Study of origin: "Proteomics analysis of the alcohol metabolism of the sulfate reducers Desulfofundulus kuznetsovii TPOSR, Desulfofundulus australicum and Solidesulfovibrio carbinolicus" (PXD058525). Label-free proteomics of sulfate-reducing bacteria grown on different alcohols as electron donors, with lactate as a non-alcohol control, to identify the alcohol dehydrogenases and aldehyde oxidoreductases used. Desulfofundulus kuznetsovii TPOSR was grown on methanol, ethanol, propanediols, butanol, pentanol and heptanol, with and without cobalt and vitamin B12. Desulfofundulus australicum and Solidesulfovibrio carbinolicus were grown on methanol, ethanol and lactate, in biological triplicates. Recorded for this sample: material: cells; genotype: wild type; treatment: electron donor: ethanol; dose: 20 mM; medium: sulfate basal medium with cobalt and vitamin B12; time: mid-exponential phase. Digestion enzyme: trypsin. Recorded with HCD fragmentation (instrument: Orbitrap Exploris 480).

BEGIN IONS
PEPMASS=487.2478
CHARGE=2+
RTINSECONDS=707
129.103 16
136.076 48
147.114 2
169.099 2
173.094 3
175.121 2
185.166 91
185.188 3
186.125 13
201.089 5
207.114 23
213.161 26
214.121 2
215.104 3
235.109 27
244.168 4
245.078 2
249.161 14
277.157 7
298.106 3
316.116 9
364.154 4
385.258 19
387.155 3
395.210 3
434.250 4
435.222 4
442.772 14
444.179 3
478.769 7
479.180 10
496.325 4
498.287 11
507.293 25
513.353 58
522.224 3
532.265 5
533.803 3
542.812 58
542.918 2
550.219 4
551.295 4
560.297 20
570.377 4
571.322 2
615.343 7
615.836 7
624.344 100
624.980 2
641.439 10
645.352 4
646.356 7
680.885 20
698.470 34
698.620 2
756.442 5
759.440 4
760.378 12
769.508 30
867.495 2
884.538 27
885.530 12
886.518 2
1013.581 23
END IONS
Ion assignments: immonium Y at 136.076 | y1 at 175.121 | a2 at 186.125 | b2 at 214.121 | y3 at 395.210 | y4 at 532.265 | y5 at 645.352 | y6 at 760.378
Best candidate: NVDIHYGR
Conf.: probable, 90%
Explained intensity: 10%
Bonds covered: 5 of 7
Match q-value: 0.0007
Source protein: Branched-chain amino acid ABC transporter ATP-binding protein (livF, A0A4P6HHA7)
Position in protein: 6-13
Probably mixed in: VLYAEDAGKPLRK/3 at m/z 487.28, with y1 at 147.114 | b2 at 213.161 | y4 at 513.353 | y6 at 698.470 | y7 at 769.508 | y8 at 884.538 | y9 at 1013.581